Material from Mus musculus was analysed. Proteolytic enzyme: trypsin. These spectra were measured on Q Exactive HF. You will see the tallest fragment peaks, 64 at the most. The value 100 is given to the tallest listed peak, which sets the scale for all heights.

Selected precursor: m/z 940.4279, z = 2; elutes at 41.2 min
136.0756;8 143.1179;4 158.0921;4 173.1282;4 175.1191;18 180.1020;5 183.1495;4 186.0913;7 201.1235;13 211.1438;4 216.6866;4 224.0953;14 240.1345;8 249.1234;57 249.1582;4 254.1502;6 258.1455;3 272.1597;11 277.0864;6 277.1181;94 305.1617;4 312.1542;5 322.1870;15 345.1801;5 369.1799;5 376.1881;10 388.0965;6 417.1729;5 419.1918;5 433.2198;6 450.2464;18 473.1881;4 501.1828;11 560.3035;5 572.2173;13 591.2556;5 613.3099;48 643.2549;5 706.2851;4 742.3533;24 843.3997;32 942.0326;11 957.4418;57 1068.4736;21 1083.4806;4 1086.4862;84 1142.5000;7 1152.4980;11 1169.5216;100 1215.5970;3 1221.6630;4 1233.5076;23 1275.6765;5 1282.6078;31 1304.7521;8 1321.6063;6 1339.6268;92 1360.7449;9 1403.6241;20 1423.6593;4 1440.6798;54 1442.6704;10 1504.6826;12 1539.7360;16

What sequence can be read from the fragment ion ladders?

With m/z 940.4279 and charge 2+, the precursor has a neutral mass of 1878.841 Da.

Start at 19.018 (water plus a proton) and follow the y series from the C-terminus:
y1 175.1191: +156.1013 = R
y2 322.1870: +147.0679 = F
y3 450.2464: +128.0594 = Q
y4 613.3099: +163.0635 = Y
y5 742.3533: +129.0434 = E
y6 843.3997: +101.0464 = T
y7 957.4418: +114.0421 = N
y8 1086.4862: +129.0444 = E
y 1403.6241: +317.1379 = maybe M + W; order not shown
y 1504.6826: +101.0585 = T
End of the y ladder to MH+: 375.17 = an unread stretch

b series read N-terminus first; origin at a proton (1.007):
b2 277.1181: +276.1108 = maybe E + F; order not shown
b3 376.1881: +99.0700 = V

Putting the steps together: (276.1108 Da)VT(317.1379 Da)ENTEYQFR. This is not a full sequence.

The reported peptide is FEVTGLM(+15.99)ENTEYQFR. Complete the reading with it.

276.1108: FE, 276.111 by calculation
317.1379: GLM(+15.99), 317.141 by calculation
Total: 1878.846 Da calculated, 1878.841 Da from the precursor.

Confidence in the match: very high, 99%
Fragment matches:
ion	m/z
imm(Y)	136.0756
y1-NH3	158.0921
internal VT-CO	173.1282
y1	175.1191
internal VT	201.1235
internal VTG-H2O	240.1345
a2	249.1234
internal TGL-H2O	254.1502
internal VTG	258.1455
internal TGL	272.1597
internal M(+15.99)E	277.0864
b2	277.1181
y2-NH3	305.1617
y2	322.1870
b3	376.1881
y3-NH3	433.2198
y3	450.2464
y4	613.3099
y5	742.3533
y6	843.3997
y7	957.4418
y8-H2O	1068.4736
y8	1086.4862
y9-CH4SO	1169.5216
y10-CH4SO	1282.6078
y11-CH4SO	1339.6268
y11	1403.6241
y12-CH4SO	1440.6798
y12	1504.6826
y13-CH4SO	1539.7360